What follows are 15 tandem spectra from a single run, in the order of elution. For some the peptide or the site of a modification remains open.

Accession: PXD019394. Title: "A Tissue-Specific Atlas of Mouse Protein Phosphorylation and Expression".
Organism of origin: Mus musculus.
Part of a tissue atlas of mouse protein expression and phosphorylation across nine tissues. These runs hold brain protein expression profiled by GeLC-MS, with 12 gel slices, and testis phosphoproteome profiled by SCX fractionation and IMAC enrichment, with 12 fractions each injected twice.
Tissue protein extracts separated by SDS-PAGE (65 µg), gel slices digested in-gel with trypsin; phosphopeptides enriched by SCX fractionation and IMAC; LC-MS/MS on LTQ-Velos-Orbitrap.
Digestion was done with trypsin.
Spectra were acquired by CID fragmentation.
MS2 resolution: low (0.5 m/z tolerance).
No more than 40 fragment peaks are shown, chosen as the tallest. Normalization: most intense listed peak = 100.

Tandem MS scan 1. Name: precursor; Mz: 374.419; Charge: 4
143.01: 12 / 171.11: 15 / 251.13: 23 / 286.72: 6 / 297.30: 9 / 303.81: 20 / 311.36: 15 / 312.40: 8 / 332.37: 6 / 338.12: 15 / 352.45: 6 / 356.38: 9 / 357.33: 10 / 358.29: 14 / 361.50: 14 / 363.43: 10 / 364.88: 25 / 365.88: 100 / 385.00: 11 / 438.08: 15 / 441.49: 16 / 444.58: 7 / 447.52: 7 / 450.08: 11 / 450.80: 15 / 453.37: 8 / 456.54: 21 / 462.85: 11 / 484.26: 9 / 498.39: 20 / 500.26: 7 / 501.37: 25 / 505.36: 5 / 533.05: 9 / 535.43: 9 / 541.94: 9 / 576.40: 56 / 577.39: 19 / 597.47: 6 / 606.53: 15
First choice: HC[+57.0215]ADHFLNSEHK, 0.99
Modified residues: carbamidomethylation on C2; Elemental formula: C63H91N21O20S
Assigned peaks: 500.26 y4, 438.08 y7(2+) +FLN, 484.26 b4, 311.36 b5(2+) +H, 385.00 b6(2+) +F, 441.49 b7(2+) +L, 498.39 b8(2+) +N, 541.94 b9(2+) +S, 606.53 b10(2+) +E

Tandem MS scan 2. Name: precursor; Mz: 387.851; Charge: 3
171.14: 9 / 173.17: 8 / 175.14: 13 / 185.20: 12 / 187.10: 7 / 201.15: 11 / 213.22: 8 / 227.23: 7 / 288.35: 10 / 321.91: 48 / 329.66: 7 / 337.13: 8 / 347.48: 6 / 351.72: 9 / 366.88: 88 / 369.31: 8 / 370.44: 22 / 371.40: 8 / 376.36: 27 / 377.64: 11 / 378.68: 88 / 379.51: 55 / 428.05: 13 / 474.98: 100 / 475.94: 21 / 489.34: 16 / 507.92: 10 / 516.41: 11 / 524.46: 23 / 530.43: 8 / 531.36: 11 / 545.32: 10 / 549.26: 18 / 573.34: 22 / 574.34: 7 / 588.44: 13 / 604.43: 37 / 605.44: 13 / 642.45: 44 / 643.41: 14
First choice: M[+15.9949]C[+57.0215]DHLISAAK, 0.90
Modified residues: oxidation on M1 and carbamidomethylation on C2; Elemental formula: C47H80N14O16S2
Assigned peaks: 376.36 y4, 489.34 y5 +I, 370.44 y7(2+) +HL, 507.92 y9(2+) +C[+57.0215]D, 337.13 b5(2+), 201.15 y2-17, 428.05 y8(2+) or b7-18(2+)

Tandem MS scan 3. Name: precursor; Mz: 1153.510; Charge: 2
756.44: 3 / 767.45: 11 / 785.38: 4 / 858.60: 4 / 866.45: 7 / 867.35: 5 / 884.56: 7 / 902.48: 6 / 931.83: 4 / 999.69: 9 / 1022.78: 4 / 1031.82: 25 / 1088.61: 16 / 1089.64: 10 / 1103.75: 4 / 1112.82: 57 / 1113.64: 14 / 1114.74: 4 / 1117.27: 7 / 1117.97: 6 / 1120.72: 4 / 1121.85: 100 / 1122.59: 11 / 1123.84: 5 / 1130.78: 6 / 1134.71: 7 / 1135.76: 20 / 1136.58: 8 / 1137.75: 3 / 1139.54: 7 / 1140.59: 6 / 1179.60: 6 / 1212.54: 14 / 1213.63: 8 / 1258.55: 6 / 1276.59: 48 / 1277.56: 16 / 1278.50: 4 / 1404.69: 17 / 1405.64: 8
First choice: EDAEEQTVKPGPEEAM[+15.9949]SEEGK, 0.90
Modified residues: oxidation on M16; Elemental formula: C93H148N24O42S
Assigned peaks: 767.45 y7, 1122.59 y10 +PEE, 1179.60 y11 +G, 1276.59 y12 +P, 1404.69 y13 +K, 1031.82 y19(2+), 902.48 b8, 1258.55 y12-18, 785.38 b7-18, 884.56 b8-18, 1277.56 y12+i, 1405.64 y13+i

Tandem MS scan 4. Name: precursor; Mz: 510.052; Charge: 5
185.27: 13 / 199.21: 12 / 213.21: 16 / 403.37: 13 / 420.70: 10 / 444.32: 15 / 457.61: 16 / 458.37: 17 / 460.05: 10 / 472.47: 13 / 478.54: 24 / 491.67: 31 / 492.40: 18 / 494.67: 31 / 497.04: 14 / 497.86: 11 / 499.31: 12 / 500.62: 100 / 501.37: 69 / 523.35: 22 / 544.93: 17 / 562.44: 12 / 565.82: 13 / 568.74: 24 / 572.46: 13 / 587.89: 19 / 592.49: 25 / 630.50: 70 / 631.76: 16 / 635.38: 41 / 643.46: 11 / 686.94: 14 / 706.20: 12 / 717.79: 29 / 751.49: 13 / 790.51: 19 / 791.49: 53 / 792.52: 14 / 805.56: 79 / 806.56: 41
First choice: RPRPHDEELEIEMAAEAQAEPK, 0.90
Modified residues: none; Elemental formula: C107H172N32O38S
Assigned peaks: 444.32 y4, 572.46 y5 +Q, 643.46 y6 +A, 523.35 y10(2+), 587.89 y11(2+) +E, 565.82 b9(2+), 630.50 b10(2+) +E, 686.94 b11(2+) +I, 751.49 b12(2+) +E, 592.49 b15(3+) +MAA, 635.38 b16(3+) or y12-18(2+)

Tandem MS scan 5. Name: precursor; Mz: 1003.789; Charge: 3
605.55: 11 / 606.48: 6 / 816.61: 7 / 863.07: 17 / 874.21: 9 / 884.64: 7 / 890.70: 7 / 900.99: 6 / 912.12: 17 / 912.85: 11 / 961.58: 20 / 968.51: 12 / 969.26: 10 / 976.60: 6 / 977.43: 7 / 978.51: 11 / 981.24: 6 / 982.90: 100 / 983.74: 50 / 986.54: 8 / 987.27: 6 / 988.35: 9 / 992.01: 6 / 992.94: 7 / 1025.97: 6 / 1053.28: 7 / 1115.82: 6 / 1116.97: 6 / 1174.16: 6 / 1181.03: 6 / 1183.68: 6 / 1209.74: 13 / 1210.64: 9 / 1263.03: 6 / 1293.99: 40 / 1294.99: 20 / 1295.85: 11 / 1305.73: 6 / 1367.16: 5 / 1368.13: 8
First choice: M[+15.9949]EFPEQEKFPSSFAEPLDKGEM[+15.9949]EFK, 0.90
Modified residues: oxidation on M1 and oxidation on M22; Elemental formula: C135H197N29O45S2
Assigned peaks: 1209.74 y10, 605.55 y10(2+), 988.35 y17(2+), 1367.16 y23(2+), 912.12 y23(3+), 900.99 b15(2+), 863.07 y22(3+) or b22(3+), 1293.99 b22(2+) or y22(2+), 1210.64 y10+i

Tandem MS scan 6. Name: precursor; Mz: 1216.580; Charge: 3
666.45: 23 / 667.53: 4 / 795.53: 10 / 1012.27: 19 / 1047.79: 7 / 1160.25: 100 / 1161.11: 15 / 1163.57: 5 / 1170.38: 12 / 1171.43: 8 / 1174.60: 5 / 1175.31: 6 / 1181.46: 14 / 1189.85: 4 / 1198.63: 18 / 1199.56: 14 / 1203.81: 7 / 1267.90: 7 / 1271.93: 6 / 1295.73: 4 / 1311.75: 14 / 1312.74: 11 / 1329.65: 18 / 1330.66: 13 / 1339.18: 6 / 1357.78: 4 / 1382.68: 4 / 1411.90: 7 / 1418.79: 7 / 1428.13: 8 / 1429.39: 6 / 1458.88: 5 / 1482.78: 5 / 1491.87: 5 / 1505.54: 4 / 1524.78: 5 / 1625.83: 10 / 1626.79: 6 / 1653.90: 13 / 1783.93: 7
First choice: QISIDESENAELPQAPEAENSTEQELEPSPPLR, 0.60; none of these, 0.40
Assigned peaks: 666.45 y6, 795.53 y7 +E, 1482.78 y13, 1012.27 y18(2+), 1047.79 y19(2+) +A, 1160.25 y21(2+) +PQ, 1329.65 b12, 1625.83 b15 +PQA, 1491.87 b27(2+), 1429.39 y26-18(2+), 1198.63 b11-18, 1311.75 b12-18, 667.53 y6+i, 1312.74 b12-18+i, 1330.66 b12+i, 1626.79 b15+i

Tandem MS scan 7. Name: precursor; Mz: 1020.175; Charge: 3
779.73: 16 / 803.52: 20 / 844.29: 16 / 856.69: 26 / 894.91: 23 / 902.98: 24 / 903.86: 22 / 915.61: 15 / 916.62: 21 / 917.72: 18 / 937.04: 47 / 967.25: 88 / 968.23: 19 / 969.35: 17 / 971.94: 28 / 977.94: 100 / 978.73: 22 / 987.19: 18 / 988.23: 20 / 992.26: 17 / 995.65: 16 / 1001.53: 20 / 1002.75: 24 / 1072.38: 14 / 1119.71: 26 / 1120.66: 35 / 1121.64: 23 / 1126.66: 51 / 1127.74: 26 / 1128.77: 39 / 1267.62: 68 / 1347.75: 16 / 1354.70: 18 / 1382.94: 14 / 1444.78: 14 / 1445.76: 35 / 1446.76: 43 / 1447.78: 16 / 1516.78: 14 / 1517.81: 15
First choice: GAPGYSLDQAHHLPIEMDPLIANNSGVNK, 0.90
Modified residues: none; Elemental formula: C133H208N38O43S
Assigned peaks: 803.52 y8, 916.62 y9 +I, 1126.66 y11 +PL, 856.69 y16(2+), 977.94 y27(3+), 1001.53 y28(3+) +A, 1347.75 b13, 1444.78 b14 +P, 779.73 b15(2+) +I, 844.29 b16(2+) +E, 967.25 b18(2+) +MD, 1072.38 b20(2+) +PL, 1128.77 b21(2+) +I, 1354.70 y13-18, 1119.71 b21-18(2+), 1127.74 y11+i

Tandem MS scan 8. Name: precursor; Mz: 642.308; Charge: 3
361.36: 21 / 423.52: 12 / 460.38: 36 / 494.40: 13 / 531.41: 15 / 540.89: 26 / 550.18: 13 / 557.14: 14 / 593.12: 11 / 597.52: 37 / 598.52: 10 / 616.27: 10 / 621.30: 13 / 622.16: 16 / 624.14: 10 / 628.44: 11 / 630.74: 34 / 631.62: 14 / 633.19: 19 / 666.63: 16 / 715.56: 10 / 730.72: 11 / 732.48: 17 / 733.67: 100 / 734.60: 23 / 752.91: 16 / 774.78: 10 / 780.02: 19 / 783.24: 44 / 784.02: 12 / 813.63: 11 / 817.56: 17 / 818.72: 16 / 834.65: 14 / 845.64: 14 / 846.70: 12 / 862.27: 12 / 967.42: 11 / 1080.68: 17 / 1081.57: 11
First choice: YSNEVQDMILSNAVADR, 0.99
Modified residues: none; Elemental formula: C80H129N23O30S
Assigned peaks: 361.36 y3 +ADR, 460.38 y4 +V, 531.41 y5 +A, 732.48 y7 +SN, 845.64 y8 +L, 423.52 y8(2+), 494.40 b4, 967.42 b8, 1080.68 b9 +I, 540.89 b9(2+), 597.52 b10(2+) +L, 733.67 b13(2+) +SNA, 783.24 b14(2+) +V, 628.44 y6-17, 1081.57 b9+i

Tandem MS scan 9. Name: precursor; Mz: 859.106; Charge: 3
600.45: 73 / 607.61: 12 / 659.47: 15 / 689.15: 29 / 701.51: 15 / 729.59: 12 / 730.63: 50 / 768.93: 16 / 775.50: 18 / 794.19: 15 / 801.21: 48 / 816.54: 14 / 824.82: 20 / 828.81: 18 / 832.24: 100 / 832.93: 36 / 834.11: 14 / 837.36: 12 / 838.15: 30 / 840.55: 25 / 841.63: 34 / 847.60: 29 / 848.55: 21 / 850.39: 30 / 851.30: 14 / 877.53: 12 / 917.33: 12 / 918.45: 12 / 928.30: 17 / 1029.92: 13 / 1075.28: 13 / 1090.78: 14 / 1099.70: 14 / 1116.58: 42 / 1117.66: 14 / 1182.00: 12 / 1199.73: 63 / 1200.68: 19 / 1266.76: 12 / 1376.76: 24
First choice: VIGEFLSNQQPYPQFM[+15.9949]ATVVYK, 0.60; none of these, 0.40
Assigned peaks: 1199.73 y10, 600.45 y10(2+), 730.63 y12(2+) +PY, 1182.00 y20(2+), 659.47 b6, 1116.58 b10, 607.61 b11(2+) +P, 1376.76 b12 +Y, 689.15 b12(2+), 801.21 b14(2+) +PQ, 1099.70 b10-17, 1075.28 b19-18(2+), 1117.66 b10+i, 1200.68 y10+i

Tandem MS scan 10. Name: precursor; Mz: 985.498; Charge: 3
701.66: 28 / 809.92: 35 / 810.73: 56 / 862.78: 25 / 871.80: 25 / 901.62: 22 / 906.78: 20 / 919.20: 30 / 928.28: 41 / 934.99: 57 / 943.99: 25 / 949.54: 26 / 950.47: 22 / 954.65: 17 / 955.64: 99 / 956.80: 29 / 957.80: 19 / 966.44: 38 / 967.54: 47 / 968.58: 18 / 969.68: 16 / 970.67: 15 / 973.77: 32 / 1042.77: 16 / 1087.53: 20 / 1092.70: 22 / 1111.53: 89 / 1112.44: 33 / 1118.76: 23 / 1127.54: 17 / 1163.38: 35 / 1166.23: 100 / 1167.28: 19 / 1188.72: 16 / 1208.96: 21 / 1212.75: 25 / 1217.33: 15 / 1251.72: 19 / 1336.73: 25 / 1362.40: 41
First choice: ASLDGSQHEDIITTGLQTTDGLAVDAIGR, 0.90
Modified residues: none; Elemental formula: C123H204N36O48
Assigned peaks: 1087.53 y11, 1188.72 y12 +T, 901.62 y18(2+), 1042.77 b20(2+), 1127.54 b22(2+) +GL, 1163.38 b23(2+) +A, 1362.40 b27(2+), 1118.76 b22-18(2+), 1212.75 b24(2+) or y23(2+)

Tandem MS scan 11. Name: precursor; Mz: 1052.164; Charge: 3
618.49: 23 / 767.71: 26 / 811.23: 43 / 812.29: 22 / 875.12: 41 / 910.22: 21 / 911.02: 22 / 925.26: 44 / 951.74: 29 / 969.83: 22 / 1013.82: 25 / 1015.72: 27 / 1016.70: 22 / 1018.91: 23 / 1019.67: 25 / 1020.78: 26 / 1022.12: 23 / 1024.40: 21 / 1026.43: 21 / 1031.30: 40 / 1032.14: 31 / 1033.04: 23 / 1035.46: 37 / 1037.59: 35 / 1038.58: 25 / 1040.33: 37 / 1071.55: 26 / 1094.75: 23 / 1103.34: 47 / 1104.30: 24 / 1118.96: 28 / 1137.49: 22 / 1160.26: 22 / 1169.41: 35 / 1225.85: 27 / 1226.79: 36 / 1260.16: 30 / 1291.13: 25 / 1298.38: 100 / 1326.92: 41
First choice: YLC[+57.0215]VTSLLDQLNNSPESGAGDQSSPC[+57.0215]LTK, 0.60; none of these, 0.40
Assigned peaks: 618.49 y5, 1035.46 y9, 925.26 y18(2+), 1103.34 y21(2+) +DQL, 1225.85 b23(2+), 811.23 y16(2+) or b14(2+)

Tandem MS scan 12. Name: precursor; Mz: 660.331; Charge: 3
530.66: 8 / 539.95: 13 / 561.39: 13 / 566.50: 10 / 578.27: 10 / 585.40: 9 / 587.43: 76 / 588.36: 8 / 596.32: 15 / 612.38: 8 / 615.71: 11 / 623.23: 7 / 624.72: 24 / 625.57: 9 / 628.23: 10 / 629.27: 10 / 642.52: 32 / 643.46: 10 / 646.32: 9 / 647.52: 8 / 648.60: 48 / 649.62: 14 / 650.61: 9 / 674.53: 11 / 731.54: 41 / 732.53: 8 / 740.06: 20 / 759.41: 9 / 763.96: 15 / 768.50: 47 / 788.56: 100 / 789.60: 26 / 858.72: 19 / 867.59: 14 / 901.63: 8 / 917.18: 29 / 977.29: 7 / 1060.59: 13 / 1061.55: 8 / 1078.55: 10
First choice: ESC[+57.0215]TWALETLGGLDTVVK, 0.90
Modified residues: carbamidomethylation on C3; Elemental formula: C86H139N21O30S
Assigned peaks: 561.39 y5, 674.53 y6 +L, 731.54 y7 +G, 788.56 y8 +G, 901.63 y9 +L, 566.50 y11(2+) +ET, 623.23 y12(2+) +L, 1078.55 b9, 539.95 b9(2+), 596.32 b10(2+) +L, 867.59 b16(2+), 646.32 b5-18, 587.43 b10-18(2+), 858.72 b16-18(2+), 732.53 y7+i, 789.60 y8+i

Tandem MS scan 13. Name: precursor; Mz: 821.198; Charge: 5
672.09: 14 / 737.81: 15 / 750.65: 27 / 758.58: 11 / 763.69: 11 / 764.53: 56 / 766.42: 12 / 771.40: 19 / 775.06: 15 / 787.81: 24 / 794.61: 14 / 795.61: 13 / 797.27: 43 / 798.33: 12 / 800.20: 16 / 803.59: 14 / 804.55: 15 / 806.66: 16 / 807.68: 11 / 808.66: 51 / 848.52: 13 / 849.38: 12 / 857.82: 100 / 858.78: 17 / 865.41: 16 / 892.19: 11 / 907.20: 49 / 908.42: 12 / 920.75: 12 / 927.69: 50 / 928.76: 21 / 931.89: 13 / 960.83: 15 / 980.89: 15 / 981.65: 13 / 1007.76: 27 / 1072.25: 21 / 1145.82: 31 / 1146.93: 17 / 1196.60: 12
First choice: KEEVDSDIQNLSHVTSAC[+57.0215]EM[+15.9949]VADM[+15.9949]VESLQSVLALGHK, 0.90
Modified residues: carbamidomethylation on C18, oxidation on M20 and oxidation on M24; Elemental formula: C170H281N47O64S3
Assigned peaks: 857.82 y16(2+), 907.20 y17(2+) +V, 980.89 y18(2+) +M[+15.9949], 750.65 y20(3+) +C[+57.0215]E, 848.52 b15(2+), 892.19 b16(2+) +S, 927.69 b17(2+) +A, 1007.76 b18(2+) +C[+57.0215], 1072.25 b19(2+) +E, 1145.82 b20(2+) +M[+15.9949]

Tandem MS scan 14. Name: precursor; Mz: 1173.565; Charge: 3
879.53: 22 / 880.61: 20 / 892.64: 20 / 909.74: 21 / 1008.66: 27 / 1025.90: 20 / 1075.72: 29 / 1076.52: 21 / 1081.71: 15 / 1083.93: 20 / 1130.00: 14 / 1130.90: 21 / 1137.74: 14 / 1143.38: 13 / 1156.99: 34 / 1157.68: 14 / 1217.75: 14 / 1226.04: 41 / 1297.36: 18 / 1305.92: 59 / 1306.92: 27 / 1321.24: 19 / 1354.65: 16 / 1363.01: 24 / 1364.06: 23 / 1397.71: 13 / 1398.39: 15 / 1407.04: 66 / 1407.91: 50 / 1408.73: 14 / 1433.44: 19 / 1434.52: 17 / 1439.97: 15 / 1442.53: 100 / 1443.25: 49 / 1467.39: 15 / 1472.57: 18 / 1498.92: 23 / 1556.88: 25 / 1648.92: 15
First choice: FFLDIASDC[+57.0215]PTSDAVNHSLSFISDGNVLALHR, 0.90
Modified residues: carbamidomethylation on C9; Elemental formula: C155H236N42O50S
Assigned peaks: 879.53 y8, 1081.71 y10 +SD, 1025.90 y19(2+), 1226.04 y23(2+), 1305.92 y24(2+) +C[+57.0215], 1363.01 y25(2+) +D, 1407.04 y26(2+) +S, 1442.53 y27(2+) +A, 1498.92 y28(2+) +I, 1075.72 y30(3+) +LD, 1354.65 b12

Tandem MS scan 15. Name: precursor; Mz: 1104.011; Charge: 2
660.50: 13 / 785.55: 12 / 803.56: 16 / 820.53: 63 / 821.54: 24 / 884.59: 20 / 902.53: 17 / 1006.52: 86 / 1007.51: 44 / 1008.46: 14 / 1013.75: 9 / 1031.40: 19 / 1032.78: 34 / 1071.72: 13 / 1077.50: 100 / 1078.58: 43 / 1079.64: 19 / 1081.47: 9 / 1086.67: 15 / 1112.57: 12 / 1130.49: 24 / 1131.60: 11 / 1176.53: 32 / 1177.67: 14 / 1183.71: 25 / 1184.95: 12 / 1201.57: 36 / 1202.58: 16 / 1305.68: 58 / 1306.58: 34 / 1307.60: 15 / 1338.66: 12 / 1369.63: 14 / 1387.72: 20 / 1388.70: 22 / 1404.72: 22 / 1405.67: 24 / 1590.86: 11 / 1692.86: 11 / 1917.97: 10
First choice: GLDTETWVEVAWC[+57.0215]ELQDR, 0.99
Modified residues: carbamidomethylation on C13; Elemental formula: C96H143N25O33S
Assigned peaks: 660.50 y5, 820.53 y6 +C[+57.0215], 1006.52 y7 +W, 1077.50 y8 +A, 1176.53 y9 +V, 1305.68 y10 +E, 1404.72 y11 +V, 1590.86 y12 +W, 803.56 b7, 902.53 b8 +V, 1031.40 b9 +E, 1130.49 b10 +V, 1201.57 b11 +A, 1387.72 b12 +W, 1917.97 b16, 785.55 b7-18, 884.59 b8-18, 1112.57 b10-18, 1183.71 b11-18, 1369.63 b12-18, 821.54 y6+i, 1007.51 y7+i, 1078.58 y8+i, 1131.60 b10+i, 1177.67 y9+i, 1202.58 b11+i, 1306.58 y10+i